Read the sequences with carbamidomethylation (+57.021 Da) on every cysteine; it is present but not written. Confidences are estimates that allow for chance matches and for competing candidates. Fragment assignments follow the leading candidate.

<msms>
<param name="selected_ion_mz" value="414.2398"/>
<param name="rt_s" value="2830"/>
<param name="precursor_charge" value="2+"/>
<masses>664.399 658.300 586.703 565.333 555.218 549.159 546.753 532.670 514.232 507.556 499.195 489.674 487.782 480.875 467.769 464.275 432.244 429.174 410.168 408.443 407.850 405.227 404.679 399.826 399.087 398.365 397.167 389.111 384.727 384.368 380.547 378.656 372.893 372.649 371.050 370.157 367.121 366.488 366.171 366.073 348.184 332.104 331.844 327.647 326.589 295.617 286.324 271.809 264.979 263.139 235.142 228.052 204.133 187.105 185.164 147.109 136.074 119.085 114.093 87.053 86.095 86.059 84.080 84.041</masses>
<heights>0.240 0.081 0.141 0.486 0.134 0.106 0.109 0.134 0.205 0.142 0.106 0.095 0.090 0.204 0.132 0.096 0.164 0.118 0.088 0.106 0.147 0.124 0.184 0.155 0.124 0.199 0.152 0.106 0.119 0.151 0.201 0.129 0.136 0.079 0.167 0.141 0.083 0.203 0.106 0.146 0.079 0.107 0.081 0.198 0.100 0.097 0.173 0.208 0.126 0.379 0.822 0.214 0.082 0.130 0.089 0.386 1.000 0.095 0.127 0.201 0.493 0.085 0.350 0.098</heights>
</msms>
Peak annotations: {"y2": 204.133, "y5": 565.333, "y6": 664.399, "b2": 263.139, "y2-NH3": 187.105, "a2": 235.142, "prec-H2O(2+)": 405.227, "imm(K-NH3)": 84.080, "imm(L/I)": 86.095, "imm(Y)": 136.074}
Best candidate: YVTFIGK
Probability: 85%
Runners-up: nothing close
Mods: none
Chemical formula: C41H62N8O10
Monoisotopic mass: 826.4589 Da
Error: +7.4 ppm
Backbone bonds with an ion: 3 of 6
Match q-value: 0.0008
Precursor neutral mass: 826.465 Da

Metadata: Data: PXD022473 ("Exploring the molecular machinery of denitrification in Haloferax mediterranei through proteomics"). Origin (species): Haloferax mediterranei ATCC 33500. Conditions of this sample: strain: R-4 (ATCC 33500); material: membrane fraction (detergent micelles); genotype: wild type; treatment: anaerobic with 50 mM nitrate (denitrifying); time: 6 days anaerobic incubation; medium: 20% salt water with 0.5% yeast extract; extract: Triton X-100 solubilised membrane proteins; method: reversed-phase peptide LC, positive ESI QTOF, Auto MS/MS. The peptides result from digestion with trypsin. Frag. method: CID.